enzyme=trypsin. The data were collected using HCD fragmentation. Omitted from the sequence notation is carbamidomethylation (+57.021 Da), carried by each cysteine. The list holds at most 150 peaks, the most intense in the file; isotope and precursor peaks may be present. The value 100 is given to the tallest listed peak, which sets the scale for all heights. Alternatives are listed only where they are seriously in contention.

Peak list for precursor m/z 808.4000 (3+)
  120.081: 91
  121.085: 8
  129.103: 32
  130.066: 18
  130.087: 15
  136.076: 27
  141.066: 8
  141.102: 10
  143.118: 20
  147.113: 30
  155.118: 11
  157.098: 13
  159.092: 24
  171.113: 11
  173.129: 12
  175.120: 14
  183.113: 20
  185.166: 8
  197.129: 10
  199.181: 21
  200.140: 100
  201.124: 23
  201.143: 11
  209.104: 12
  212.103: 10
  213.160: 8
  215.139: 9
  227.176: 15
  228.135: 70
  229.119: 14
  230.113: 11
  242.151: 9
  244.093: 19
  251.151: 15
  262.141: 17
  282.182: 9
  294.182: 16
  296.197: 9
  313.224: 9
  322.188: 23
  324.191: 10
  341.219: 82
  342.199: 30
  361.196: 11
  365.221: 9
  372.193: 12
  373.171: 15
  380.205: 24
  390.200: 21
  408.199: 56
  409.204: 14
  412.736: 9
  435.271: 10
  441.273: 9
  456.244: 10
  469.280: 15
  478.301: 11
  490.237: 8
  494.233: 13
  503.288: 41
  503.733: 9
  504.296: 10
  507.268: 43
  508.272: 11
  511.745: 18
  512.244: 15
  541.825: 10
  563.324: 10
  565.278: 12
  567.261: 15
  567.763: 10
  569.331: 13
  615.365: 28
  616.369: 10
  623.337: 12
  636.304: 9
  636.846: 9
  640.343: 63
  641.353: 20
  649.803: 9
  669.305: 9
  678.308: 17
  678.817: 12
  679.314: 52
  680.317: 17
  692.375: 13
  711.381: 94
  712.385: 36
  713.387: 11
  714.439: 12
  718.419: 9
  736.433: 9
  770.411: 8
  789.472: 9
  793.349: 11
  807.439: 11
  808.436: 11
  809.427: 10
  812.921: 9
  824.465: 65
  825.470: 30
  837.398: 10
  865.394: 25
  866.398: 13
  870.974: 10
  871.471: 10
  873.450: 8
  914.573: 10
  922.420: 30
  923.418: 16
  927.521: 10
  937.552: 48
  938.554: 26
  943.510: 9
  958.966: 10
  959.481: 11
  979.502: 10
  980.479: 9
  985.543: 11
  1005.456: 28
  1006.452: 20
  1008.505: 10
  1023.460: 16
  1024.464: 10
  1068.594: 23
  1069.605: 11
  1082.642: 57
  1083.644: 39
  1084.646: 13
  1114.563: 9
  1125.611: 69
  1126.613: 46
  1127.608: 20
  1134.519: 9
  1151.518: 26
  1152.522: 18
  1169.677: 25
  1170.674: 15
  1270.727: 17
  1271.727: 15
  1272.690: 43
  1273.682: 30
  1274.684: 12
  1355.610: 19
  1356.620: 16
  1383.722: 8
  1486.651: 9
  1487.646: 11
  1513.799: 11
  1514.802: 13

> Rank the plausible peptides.
[+43.0058]-LNHVGDWGTQFGMLIAHLQDK
Match probability: 99%
Not ruled out: none

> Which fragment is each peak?
120.081: F immonium, 121.085: F immonium M+1, 129.103: a(1), 130.087: y(1)-NH3, 147.113: y(1), 157.098: b(1), 159.092: W immonium, 199.181: int LI-CO, 209.104: int AH, 212.103: int TQ-H2O, 227.176: int LI, 230.113: int TQ, 242.151: int LQ, 244.093: int QD, 251.151: int HL, 262.141: y(2), 322.188: int IAH, 372.193: y(3)-H2O, 373.171: y(3)-NH3, 380.205: a(3), 390.200: y(3), 408.199: b(3), 409.204: b(3) M+1, 412.736: y(7)²⁺, 435.271: int LIAH, 469.280: y(8)²⁺, 490.237: b(4)-NH3, 494.233: int HLQD, 503.288: y(4), 503.733: b(9)-NH3²⁺, 504.296: y(4) M+1, 507.268: b(4), 508.272: b(4) M+1, 567.261: b(10)-H2O²⁺, 567.763: b(10)-H2O²⁺ M+1, 636.846: y(11)²⁺, 640.343: y(5), 649.803: b(11)²⁺, 669.305: b(12)-H2O²⁺, 678.308: b(12)²⁺, 679.314: b(6), 680.317: b(6) M+1, 711.381: y(6), 712.385: y(6) M+1, 713.387: y(6) M+2, 824.465: y(7), 825.470: y(7) M+1, 837.398: a(7), 865.394: b(7), 866.398: b(7) M+1, 922.420: b(8), 923.418: b(8) M+1, 937.552: y(8), 938.554: y(8) M+1, 958.966: y(17)²⁺, 1005.456: b(9)-H2O, 1006.452: b(9)-H2O M+1, 1008.505: y(18)²⁺, 1023.460: b(9), 1024.464: b(9) M+1, 1068.594: y(9), 1069.605: y(9) M+1, 1125.611: y(10), 1126.613: y(10) M+1, 1127.608: y(10) M+2, 1134.519: b(10)-NH3, 1151.518: b(10), 1152.522: b(10) M+1, 1272.690: y(11), 1355.610: b(12), 1356.620: b(12) M+1, 1383.722: y(12)-NH3, 1486.651: b(13), 1487.646: b(13) M+1
Likely also present: NLLLDIVQDQTSPASLVHLAFK, charge 3, m/z 808.11; its peaks: 228.135: b(2), 294.182: y(2), 341.219: b(3), 365.221: y(3), 478.301: y(4), 569.331: b(5), 615.365: y(5), 1082.642: y(10), 1169.677: y(11), 1270.727: y(12), 1513.799: y(14)